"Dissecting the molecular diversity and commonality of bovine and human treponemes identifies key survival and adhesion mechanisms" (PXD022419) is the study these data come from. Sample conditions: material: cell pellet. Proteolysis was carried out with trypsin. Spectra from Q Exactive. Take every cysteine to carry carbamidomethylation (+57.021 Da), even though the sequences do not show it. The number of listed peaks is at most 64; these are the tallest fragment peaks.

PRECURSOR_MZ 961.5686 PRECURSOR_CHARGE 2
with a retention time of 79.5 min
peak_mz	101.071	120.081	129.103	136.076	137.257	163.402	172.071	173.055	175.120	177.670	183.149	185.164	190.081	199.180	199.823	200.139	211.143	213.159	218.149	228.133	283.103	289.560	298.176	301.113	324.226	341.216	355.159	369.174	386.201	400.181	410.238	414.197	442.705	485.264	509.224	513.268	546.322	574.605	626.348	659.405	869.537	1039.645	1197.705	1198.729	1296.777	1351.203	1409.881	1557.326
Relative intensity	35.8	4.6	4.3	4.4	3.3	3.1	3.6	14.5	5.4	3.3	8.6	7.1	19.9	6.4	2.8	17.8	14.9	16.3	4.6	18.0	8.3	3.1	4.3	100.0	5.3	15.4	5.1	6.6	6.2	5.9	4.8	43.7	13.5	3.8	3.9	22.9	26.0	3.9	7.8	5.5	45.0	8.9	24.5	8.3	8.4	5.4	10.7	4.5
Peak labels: y2 +AK at 218.149, y6 at 546.322, y7 +I at 659.405, y9 +PL at 869.537, y11 +GL at 1039.645, y13 +GT at 1197.705, y14 +V at 1296.777, b2 +DG at 173.055, b3 +Q at 301.113, b4 +I at 414.197, b5 +V at 513.268, b6 +I at 626.348, y1-H2O at 129.103, y2-H2O at 200.139, b3-H2O at 283.103, a4 at 386.201, int(LP-CO) at 183.149, int(IV-CO) at 185.164, int(LP) at 211.143, int(IV) at 213.159, int(LPL) at 324.226, int(QIV) at 341.216, imm. Q at 101.071
Assignment: DGQIVIVGTGLPLIGASLAK
Probability correct: 99%
Molecular formula: C87H152N22O26 | Mass error: -1.1 ppm | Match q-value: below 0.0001 | Order taken from the database: D1-G2, G8-T9, G10-L11, P12-L13, G15-L18, A19-K20